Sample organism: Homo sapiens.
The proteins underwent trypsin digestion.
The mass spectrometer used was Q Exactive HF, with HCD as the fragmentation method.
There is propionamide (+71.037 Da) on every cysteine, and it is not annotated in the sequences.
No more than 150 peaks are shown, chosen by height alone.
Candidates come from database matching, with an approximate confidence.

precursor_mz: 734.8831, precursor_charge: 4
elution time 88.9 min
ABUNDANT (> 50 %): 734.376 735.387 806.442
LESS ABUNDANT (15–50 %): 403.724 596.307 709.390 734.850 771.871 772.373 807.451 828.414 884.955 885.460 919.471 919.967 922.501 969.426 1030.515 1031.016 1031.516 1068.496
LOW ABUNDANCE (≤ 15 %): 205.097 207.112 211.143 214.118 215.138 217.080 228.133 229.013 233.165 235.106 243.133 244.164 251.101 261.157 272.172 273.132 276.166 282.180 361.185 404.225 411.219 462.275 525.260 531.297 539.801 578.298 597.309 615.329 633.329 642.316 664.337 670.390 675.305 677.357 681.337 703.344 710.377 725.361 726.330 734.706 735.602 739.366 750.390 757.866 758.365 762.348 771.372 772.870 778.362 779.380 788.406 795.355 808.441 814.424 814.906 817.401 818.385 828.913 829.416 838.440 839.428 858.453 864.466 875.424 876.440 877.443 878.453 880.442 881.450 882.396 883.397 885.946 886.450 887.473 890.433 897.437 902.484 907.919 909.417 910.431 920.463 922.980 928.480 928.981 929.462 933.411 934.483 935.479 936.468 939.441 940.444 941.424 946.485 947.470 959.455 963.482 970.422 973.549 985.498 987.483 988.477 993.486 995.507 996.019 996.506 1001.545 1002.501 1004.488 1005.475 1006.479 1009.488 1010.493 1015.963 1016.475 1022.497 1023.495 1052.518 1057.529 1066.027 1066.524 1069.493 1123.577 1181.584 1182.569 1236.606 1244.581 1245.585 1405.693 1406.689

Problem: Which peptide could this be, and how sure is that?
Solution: GEGRPLEVFQYEHILSFGAPLANTYK
Match confidence: 0.99

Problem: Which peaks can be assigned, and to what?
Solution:
411.219  y3
525.260  y4
596.307  y5
709.390  y6
806.442  y7
403.724  y7 2+
934.483  y9
739.366  b7
838.440  b8
985.498  b9
1405.693  b12
703.344  b12 2+
771.871  b13 2+
828.414  b14 2+
884.955  b15 2+
928.480  b16 2+
1030.515  b18 2+
1066.027  b19 2+
876.440  b24 3+
578.298  y5-H2O
361.185  b7-H2O 2+
919.471  b16-H2O 2+
993.486  b17-NH3 2+
1057.529  b19-NH3 2+
282.180  int. APL
404.225  y7 2+ isotope
597.309  y5 isotope
772.373  b13 2+ isotope
772.870  b13 2+ 2nd isotope
807.451  y7 isotope
828.913  b14 2+ isotope
829.416  b14 2+ 2nd isotope
885.460  b15 2+ isotope
919.967  b16-H2O 2+ isotope
920.463  b16-H2O 2+ 2nd isotope
928.981  b16 2+ isotope
935.479  y9 isotope
1031.016  b18 2+ isotope
1031.516  b18 2+ 2nd isotope
1066.524  b19 2+ isotope
1406.689  b12 isotope

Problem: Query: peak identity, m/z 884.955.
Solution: At m/z 884.955: b15 2+, corresponding to the first 15 residues (GEGRPLEVFQYEHIL), charge 2+.